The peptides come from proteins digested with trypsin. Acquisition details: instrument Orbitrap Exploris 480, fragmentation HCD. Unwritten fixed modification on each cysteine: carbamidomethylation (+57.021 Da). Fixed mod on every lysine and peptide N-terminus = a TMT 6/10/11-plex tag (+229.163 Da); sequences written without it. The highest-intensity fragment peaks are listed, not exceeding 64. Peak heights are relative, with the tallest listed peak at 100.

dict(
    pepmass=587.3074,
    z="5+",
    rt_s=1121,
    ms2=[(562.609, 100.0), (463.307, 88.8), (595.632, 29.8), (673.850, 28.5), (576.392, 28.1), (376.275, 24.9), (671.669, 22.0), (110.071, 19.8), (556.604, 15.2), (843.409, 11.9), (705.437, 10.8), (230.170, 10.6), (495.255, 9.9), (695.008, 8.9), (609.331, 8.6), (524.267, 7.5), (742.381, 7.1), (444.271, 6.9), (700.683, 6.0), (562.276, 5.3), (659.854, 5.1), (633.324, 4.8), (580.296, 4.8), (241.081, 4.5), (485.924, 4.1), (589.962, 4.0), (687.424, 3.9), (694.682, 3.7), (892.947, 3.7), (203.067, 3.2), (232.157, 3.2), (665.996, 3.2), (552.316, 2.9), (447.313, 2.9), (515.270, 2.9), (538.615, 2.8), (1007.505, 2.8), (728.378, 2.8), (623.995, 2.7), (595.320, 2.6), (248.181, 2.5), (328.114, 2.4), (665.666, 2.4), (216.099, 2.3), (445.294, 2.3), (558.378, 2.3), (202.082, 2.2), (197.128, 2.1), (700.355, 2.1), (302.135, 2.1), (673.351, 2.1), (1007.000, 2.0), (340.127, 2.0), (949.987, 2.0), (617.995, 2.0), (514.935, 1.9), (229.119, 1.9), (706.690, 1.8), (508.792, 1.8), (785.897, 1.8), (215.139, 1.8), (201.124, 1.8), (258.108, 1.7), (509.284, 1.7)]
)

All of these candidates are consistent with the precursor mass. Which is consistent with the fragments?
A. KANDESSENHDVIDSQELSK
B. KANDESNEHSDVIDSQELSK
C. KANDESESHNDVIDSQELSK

Best fit: B
How many b and y ions match? 19 for A, 21 for B and 19 for C.

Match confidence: very strong
Assigned peaks:
376.275 → y1
463.307 → y2
232.157 → y2 2+
576.392 → y3
705.437 → y4
444.271 → b4 2+
508.792 → b5 2+
609.331 → b7 2+
673.850 → b8 2+
742.381 → b9 2+
495.255 → b9 3+
785.897 → b10 2+
524.267 → b10 3+
843.409 → b11 2+
562.609 → b11 3+
892.947 → b12 2+
595.632 → b12 3+
633.324 → b13 3+
1007.000 → b14 2+
671.669 → b14 3+
700.683 → b15 3+
445.294 → y2-H2O
558.378 → y3-H2O
687.424 → y4-H2O
673.351 → y10-NH3 2+
201.124 → int LS
202.082 → int SN
203.067 → int SD
216.099 → int SQ
229.119 → int ID
258.108 → int QE
302.135 → int SDV
340.127 → int HSD
110.071 → imm(H)
230.170 → intact tag
1007.505 → b14 2+ isotope